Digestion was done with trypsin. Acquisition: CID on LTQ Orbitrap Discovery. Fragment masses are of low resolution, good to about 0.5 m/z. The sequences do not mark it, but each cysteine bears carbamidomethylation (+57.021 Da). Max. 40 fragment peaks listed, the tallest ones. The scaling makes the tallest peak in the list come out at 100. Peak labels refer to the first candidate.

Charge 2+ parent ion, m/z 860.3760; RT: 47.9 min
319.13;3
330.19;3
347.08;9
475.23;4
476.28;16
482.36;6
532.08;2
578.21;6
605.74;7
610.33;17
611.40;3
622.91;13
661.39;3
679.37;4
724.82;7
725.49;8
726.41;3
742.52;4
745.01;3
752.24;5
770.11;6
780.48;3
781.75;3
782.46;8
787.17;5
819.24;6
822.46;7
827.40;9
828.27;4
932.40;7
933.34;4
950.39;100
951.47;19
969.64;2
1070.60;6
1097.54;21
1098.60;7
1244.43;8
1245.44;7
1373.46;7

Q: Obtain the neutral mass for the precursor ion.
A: M = (m/z − 1.00728) × 2 = 1718.737 Da.

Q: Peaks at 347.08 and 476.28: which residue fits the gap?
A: The residue matching the gap of 129.20 is glutamate (E), residue mass 129.04.

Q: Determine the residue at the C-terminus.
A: Lysine, symbol K.

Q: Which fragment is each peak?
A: 610.33: y4, 725.49: y5 +D, 782.46: y6 +G, 950.39: y8 +PA, 1097.54: y9 +F, 1244.43: y10 +F, 1373.46: y11 +E, 780.48: y12²⁺ +W, 347.08: b2 +CW, 476.28: b3 +E, 770.11: b5 +FF, 932.40: y8-H2O, 752.24: b5-H2O, 319.13: a2, 622.91: y10²⁺ or b4, 611.40: y4 M+1, 726.41: y5 M+1, 951.47: y8 M+1, 1098.60: y9 M+1, 1245.44: y10 M+1

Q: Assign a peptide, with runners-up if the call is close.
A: CWEFFPAGDCFRK
Reliability: very high

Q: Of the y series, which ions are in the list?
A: y4, y5, y6, y8, y9, y10, y11 and y12.

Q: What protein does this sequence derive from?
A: Ryanodine receptor 2 (Ryr2, E9Q401), residues 4947 to 4959.

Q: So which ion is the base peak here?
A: The peak at m/z 950.39 comes from y8, that is, the last 8 residues (PAGDCFRK), charge 1+.